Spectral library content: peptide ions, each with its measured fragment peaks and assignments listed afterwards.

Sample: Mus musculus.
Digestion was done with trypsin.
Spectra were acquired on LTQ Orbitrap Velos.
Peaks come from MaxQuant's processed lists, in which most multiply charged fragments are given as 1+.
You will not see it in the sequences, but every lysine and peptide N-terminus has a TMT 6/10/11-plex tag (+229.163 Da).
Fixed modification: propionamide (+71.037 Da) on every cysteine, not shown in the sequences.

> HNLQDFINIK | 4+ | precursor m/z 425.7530
101.0712 : 1.33 [imm(Q)]
120.0808 : 33.35 [imm(F)]
145.9362 : 1.08
155.1180 : 1.69
166.0847 : 1.07
170.8618 : 1.05
183.1129 : 1.71
200.1401 : 3.25 [internal NL-CO]
228.1339 : 2.67 [internal NL]
230.1700 : 5.86 [tag ion]
235.1086 : 1.83
241.1396 : 3.09 [b2^2]
244.0930 : 3.12 [internal QD]
245.1838 : 1.68 [y2^2]
283.6857 : 3.77
297.6812 : 4.00 [b3^2]
306.1935 : 2.53
313.2455 : 1.42
319.5107 : 2.31
330.2664 : 1.29
347.7140 : 2.82
357.2060 : 1.92
367.2312 : 2.17 [b1]
375.2751 : 1.91
376.2761 : 75.83 [y1]
418.7226 : 2.92
470.2493 : 2.15
481.2752 : 3.01 [b2]
484.2550 : 1.21
489.3602 : 18.57 [y2]
499.3500 : 1.14
522.0522 : 1.21
535.3077 : 1.82
549.2965 : 2.63 [b7^2]
549.8100 : 1.36
586.3763 : 24.46 [y3-NH3]
594.3571 : 10.10 [b3]
603.4020 : 19.26 [y3]
606.3200 : 1.47 [b8^2]
614.3646 : 1.72
635.0208 : 1.70
699.4449 : 1.27
722.4173 : 11.18 [b4]
820.4145 : 5.56 [b5-NH3]
837.4417 : 100.00 [b5]
948.6053 : 1.10
956.5153 : 20.19 [a6]
984.5112 : 29.88 [b6]
1290.8157 : 1.31
1403.2502 : 1.11
1548.6396 : 1.05
Posterior probability: 99%

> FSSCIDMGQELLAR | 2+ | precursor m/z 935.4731
104.0524 : 9.98 [imm(M)]
113.6693 : 4.49
147.0590 : 12.56
152.7355 : 3.88
158.0929 : 11.50 [y1-NH3]
175.1193 : 52.47 [y1]
176.1639 : 4.37
186.1555 : 8.02
188.1610 : 10.28
194.1947 : 4.25
200.1395 : 10.20
229.1294 : 8.63 [y2-NH3]
230.1708 : 100.00 [tag ion]
246.1578 : 9.19 [y2]
258.1101 : 7.22 [internal QE]
261.0622 : 4.25
262.5273 : 3.91
276.4390 : 4.06
285.0777 : 4.46
293.6956 : 4.23
298.1115 : 5.32
317.1312 : 6.31 [internal MGQ]
349.2440 : 25.56 [a1]
357.1242 : 4.88
363.1805 : 4.42
374.8679 : 4.31
377.2401 : 29.48 [b1]
464.2741 : 19.72 [b2]
471.6383 : 4.83
472.3259 : 20.61 [y4]
477.2319 : 4.75
515.2011 : 4.62
551.3058 : 12.29 [b3]
697.3550 : 10.40 [a4]
698.9617 : 5.08
720.1923 : 4.47
725.3519 : 21.82 [b4]
729.4423 : 5.03
786.4484 : 10.45 [y7]
838.4364 : 12.03 [b5]
917.4885 : 95.10 [y8]
953.4611 : 68.71 [b6]
987.2203 : 4.59
1006.1450 : 4.81
1032.5244 : 17.22 [y9]
1084.5139 : 14.28 [b7]
1141.5188 : 14.29 [b8]
1145.6039 : 8.02 [y10]
1241.6268 : 4.94
1269.6265 : 7.25
1319.6414 : 10.18 [y11]
1370.6506 : 6.02
1398.6232 : 19.73 [b10]
1406.7131 : 7.24
1407.6697 : 9.75
1493.7046 : 41.09 [y13]
1640.7448 : 13.41
1650.6691 : 13.94
1695.8003 : 8.44
1696.7743 : 7.34
1711.8466 : 15.11
1713.8242 : 94.78
1716.8469 : 13.30
1869.9437 : 75.41 [precursor]
Posterior probability: 99%

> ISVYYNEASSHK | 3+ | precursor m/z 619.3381
102.0550 : 15.58 [imm(E)]
110.0713 : 63.18 [imm(H)]
136.0757 : 78.17 [imm(Y)]
183.1494 : 10.16
211.1448 : 5.16
225.0984 : 4.20 [internal SH]
226.0826 : 2.95 [internal NE-H2O]
230.1704 : 26.81 [tag ion]
244.0929 : 12.63 [internal NE]
278.1133 : 15.15 [internal YN]
301.2442 : 2.90
315.2606 : 3.74 [a1]
329.2397 : 3.32
343.2549 : 8.47 [b1]
370.7201 : 3.19 [y5-H2O^2]
376.2762 : 54.05 [y1]
390.1317 : 4.43
407.1554 : 3.90 [internal YNE]
414.3265 : 4.49
430.2874 : 9.09 [b2]
442.3231 : 2.87
447.3148 : 13.60
513.3353 : 63.53 [y2]
529.3553 : 44.90 [b3]
548.3608 : 40.89
560.3983 : 7.06
582.3591 : 4.28 [y3-H2O]
589.3616 : 3.80
600.3679 : 45.75 [y3]
608.8572 : 3.27
661.4461 : 12.84
664.4203 : 5.31 [a4]
687.4003 : 76.56 [y4]
692.4189 : 100.00 [b4]
697.4534 : 7.57
758.4025 : 17.81
758.4395 : 12.62 [y5]
758.5145 : 42.04
827.4893 : 3.99 [a5]
851.4428 : 6.64
855.4832 : 54.35 [b5]
869.4700 : 6.98 [y6-H2O]
887.4778 : 15.87 [y6]
897.5259 : 18.14
961.5229 : 24.89
969.5243 : 40.11 [b6]
1001.5219 : 15.38 [y7]
1006.5915 : 4.18
1034.5839 : 12.52
1070.5822 : 15.42
1098.5737 : 47.80 [b7]
1103.6075 : 4.34
1164.5825 : 3.17 [y8]
1169.6029 : 9.88 [b8]
1256.6333 : 3.70 [b9]
1326.6718 : 3.33
1634.9550 : 4.17
1675.8645 : 5.44
1698.8831 : 7.11
1774.0690 : 4.29
1792.0792 : 32.30
1820.9678 : 3.65
1837.9733 : 19.27
1856.0018 : 69.68 [precursor]
Posterior probability: 99%